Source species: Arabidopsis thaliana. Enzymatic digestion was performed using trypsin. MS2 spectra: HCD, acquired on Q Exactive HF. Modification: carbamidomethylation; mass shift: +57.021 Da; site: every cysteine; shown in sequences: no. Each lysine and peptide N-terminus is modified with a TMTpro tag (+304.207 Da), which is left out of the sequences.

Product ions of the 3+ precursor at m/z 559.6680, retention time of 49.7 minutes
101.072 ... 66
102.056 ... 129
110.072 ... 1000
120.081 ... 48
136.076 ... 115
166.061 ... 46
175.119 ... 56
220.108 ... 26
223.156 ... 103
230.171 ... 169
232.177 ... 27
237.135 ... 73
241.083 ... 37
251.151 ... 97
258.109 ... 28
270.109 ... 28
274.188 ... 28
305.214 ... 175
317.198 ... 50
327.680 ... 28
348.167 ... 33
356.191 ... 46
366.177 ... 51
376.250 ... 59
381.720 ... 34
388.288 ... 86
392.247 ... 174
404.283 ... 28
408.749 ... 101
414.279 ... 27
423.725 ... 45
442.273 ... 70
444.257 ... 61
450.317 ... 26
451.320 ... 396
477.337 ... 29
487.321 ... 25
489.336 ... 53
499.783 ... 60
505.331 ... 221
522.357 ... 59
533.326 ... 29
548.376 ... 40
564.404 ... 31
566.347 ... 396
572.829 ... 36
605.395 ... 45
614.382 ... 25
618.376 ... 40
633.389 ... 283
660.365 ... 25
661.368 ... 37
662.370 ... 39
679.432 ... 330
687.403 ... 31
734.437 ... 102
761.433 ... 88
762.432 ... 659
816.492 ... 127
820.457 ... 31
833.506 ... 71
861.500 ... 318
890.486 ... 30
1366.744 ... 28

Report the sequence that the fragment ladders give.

In neutral form, the 3+ precursor at m/z 559.6680 has a mass of 1675.982 Da.

Starting from water plus a proton (19.018), the y series reads from the C-terminus:
y1 451.320: +432.302 = K(+304.21)
y2 566.347: +115.027 = D
y3 679.432: +113.085 = L/I
y4 816.492: +137.060 = H
Interval from the last y ion to the full peptide (MH+): 860.50 = an unresolved gap

Series: b; read from: N-terminus; start: a proton (1.007):
b1 392.247: +391.240 = S with the terminal +304.21
b2 505.331: +113.084 = L/I
b3 633.389: +128.058 = Q
b4 762.432: +129.043 = E
b5 861.500: +99.068 = V

Matched to SLQEVHLDK, 1675.975 Da calc. The mass differences alone cannot distinguish L from I.

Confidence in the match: 99%
Peak annotations: [(101.07, "immonium Q"), (102.06, "immonium E"), (110.07, "immonium H"), (223.16, "internal-HL-CO"), (237.14, "internal-VH"), (251.15, "internal-HL"), (258.11, "internal-QE"), (305.21, "tag ion"), (348.17, "internal-EVH-H2O"), (366.18, "internal-EVH"), (392.25, "b1"), (408.75, "y4^2"), (451.32, "y1"), (477.34, "a2"), (487.32, "b2-H2O"), (499.78, "b6^2"), (505.33, "b2"), (566.35, "y2"), (605.40, "a3"), (633.39, "b3"), (679.43, "y3"), (734.44, "a4"), (762.43, "b4"), (816.49, "y4"), (833.51, "a5"), (861.50, "b5")]